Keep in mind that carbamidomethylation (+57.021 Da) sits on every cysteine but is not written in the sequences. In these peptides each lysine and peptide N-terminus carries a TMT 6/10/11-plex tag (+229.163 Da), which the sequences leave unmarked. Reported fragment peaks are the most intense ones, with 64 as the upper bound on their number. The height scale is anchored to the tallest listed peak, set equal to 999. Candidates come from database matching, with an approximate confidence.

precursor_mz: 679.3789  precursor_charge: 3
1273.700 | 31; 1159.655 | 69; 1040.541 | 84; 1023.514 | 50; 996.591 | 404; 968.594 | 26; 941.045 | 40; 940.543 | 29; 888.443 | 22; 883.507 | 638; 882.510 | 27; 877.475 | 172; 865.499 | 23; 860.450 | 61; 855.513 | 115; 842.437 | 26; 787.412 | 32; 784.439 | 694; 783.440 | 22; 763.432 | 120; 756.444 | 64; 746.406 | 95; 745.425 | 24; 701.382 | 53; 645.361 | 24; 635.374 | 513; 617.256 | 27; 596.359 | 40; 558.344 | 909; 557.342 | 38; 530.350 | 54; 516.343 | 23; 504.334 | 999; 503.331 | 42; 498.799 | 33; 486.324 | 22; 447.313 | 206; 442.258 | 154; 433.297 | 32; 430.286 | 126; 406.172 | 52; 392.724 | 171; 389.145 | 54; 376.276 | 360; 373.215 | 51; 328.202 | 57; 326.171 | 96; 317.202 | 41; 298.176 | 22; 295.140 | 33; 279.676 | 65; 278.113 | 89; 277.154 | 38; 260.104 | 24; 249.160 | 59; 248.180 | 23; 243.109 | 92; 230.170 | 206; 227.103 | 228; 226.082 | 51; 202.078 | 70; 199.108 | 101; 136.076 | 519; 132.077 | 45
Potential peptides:
1. SLQPEVLYNQMGAK: firm
Modifications: only the fixed ones
Formula: C85[13C]8H152N20[15N]2O26S
Monoisotopic mass: 2035.1178 Da
Precursor mass error: -1.4 ppm
Precursor neutral mass: 2035.115 Da
Termini: one end was not made by the enzyme
Labelled peaks:
y(3)	504.334
b(3)	558.344
b(5)	784.439
b(6)	883.507
Y immonium	136.076
y(4)	635.374
b(7)	996.591
y(1)	376.276
internal PE	227.103
y(2)	447.313
intact tag	230.170
y(6)	877.475
b(2)	430.286
y(5)	763.432
a(6)	855.513
internal PE-CO	199.108
internal PEV	326.171
y(5)-NH3	746.406
internal NQ	243.109
internal YN	278.113
y(7)	1040.541
b(8)	1159.655
a(5)	756.444
y(6)-NH3	860.450
internal LY-CO	249.160
a(3)	530.350
internal YNQ	406.172
y(7)-NH3	1023.514
b(1)	317.202
internal LY	277.154
b(9)	1273.700
a(7)	968.594
internal QM	260.104
b(6)-H2O	865.499
y(3)-H2O	486.324

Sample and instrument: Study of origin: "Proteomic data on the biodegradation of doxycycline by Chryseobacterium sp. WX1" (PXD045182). The sample is from Chryseobacterium sp. P567. The sample: strain: WX1; material: cells; time: 24 h; medium: doxycycline degradation medium. Digestion protease: trypsin. The measurements used Orbitrap Exploris 480 as the mass spectrometer and HCD for fragmentation.